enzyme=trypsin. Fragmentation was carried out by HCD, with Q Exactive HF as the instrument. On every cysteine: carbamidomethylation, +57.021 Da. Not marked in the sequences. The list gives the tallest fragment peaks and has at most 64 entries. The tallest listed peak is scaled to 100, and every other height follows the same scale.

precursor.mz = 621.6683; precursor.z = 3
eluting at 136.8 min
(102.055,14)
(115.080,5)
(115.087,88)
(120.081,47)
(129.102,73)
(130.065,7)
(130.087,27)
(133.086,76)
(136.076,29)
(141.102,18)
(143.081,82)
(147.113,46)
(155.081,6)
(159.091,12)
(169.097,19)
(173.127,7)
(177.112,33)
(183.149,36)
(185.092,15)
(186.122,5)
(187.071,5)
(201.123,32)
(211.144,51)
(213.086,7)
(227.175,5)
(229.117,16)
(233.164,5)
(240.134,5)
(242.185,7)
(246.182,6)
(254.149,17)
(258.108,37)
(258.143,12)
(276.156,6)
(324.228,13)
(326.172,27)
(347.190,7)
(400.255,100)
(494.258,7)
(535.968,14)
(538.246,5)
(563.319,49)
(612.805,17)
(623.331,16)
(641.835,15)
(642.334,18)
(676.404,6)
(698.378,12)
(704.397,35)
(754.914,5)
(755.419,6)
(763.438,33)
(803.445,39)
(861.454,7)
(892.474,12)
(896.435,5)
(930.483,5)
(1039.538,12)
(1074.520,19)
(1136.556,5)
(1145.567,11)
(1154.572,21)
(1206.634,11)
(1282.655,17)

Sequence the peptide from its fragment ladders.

The neutral mass is 1861.983 Da for the 3+ precursor at m/z 621.6683.

The y ladder begins at 19.018 (water plus a proton) and is read from the C-terminus:
y1 147.113: +128.095 = K
y2 246.182: +99.069 = V
y4 400.255: +154.073 = possibly G + P (order not shown)
y5 563.319: +163.064 = Y
y6 676.404: +113.085 = L/I
y7 763.438: +87.034 = S
y8 892.474: +129.036 = E
y9 1039.538: +147.064 = F
y10 1154.572: +115.034 = D
y11 1282.655: +128.083 = K
Delta (MH+ - last y): 580.34 = a stretch of undetermined residues

The b series goes from the N-terminus, and its starting value is a proton (1.007):
b2 143.081: +142.074 = maybe A + A
b3 258.108: +115.027 = D

Given the precursor mass, the b ion at 258.108 and the y ion at 1282.655 break bonds that are 323.23 apart: a stretch of undetermined residues

Reading, N- to C-terminus: {142.074}D{323.23}KDFESLY{154.073}VK (unresolved stretches are given as masses). I and L are not distinguished.

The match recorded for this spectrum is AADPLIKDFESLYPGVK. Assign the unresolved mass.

AA accounts for the 142.074 gap (calc. 142.074).
PLI accounts for the 323.23 gap (calc. 323.221).
PG accounts for the 154.073 gap (calc. 154.074).
The whole peptide comes to 1861.983 Da, against 1861.983 measured.

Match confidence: 99%
Labelled peaks: 147.113 -> y1; 246.182 -> y2; 400.255 -> y4; 563.319 -> y5; 676.404 -> y6; 763.438 -> y7; 892.474 -> y8; 1039.538 -> y9; 1154.572 -> y10; 1282.655 -> y11; 641.835 -> y11++; 698.378 -> y12++; 754.914 -> y13++; 803.445 -> y14++; 535.968 -> y14+++; 143.081 -> b2; 258.108 -> b3; 129.102 -> y1-H2O; 130.087 -> y1-NH3; 115.080 -> y2-NH3++; 1136.556 -> y10-H2O; 642.334 -> b12-NH3++; 115.087 -> a2; 155.081 -> internal-PG; 173.127 -> internal-SL-CO; 183.149 -> internal-PL-CO; 185.092 -> internal-DP-CO; 187.071 -> internal-AD; 201.123 -> internal-SL; 211.144 -> internal-PL; 213.086 -> internal-DP; 227.175 -> internal-LI; 242.185 -> internal-IK; 254.149 -> internal-PGV; 324.228 -> internal-PLI; 326.172 -> internal-DPL; 102.055 -> E immonium; 120.081 -> F immonium; 136.076 -> Y immonium; 755.419 -> y13++ M+1